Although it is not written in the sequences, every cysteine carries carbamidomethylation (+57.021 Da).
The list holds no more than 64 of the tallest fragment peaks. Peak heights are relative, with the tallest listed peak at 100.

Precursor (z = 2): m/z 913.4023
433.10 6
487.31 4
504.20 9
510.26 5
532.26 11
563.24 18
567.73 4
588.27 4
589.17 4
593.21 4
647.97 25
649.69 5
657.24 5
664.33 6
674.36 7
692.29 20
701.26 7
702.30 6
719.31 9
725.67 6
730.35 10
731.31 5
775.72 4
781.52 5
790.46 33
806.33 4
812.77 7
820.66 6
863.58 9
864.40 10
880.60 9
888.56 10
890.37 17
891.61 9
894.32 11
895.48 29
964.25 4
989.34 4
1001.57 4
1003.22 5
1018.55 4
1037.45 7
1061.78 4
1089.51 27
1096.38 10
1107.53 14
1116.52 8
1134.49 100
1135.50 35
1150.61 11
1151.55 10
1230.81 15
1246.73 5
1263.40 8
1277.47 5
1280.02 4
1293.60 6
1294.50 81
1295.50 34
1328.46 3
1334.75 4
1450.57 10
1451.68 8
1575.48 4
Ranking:
1) FVEGVCPFCGYEEAR[Label:13C(6)] (prob. 99%)
Modified residues: a heavy SILAC label on R15 | Molecular formula: C74[13C]6H114N20O25S2 | Theoretical neutral mass: 1824.7907 Da | Share of listed intensity explained: 59% | Bonds covered: 9 of 14 | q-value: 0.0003 | From protein: Methionine--tRNA ligase, cytoplasmic (MARS1, P56192) | Taxon: Homo sapiens | Measured neutral mass: 1824.790 Da
Fragment ions: 433.10 -> b4; 504.20 -> a5; 510.26 -> y4; 532.26 -> b5; 567.73 -> y9(2+); 647.97 -> y10(2+); 664.33 -> a6; 674.36 -> b6-H2O; 692.29 -> b6; 730.35 -> y6; 731.31 -> y6 13C; 790.46 -> y13(2+); 890.37 -> y7; 1037.45 -> y8; 1096.38 -> b9; 1116.52 -> y9-H2O; 1134.49 -> y9; 1135.50 -> y9 13C; 1277.47 -> y10-NH3; 1294.50 -> y10; 1295.50 -> y10 13C; 1450.57 -> y12; 1451.68 -> y12 13C

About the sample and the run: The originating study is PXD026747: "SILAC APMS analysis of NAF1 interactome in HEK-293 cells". The sample analysed here came from Homo sapiens. The sample: strain: Flp-In T-REx 293; material: cells; time: 3 h induction. Enzyme: trypsin. Instrument of acquisition: LTQ Orbitrap Elite. Fragment m/z values are accurate only to about 0.5.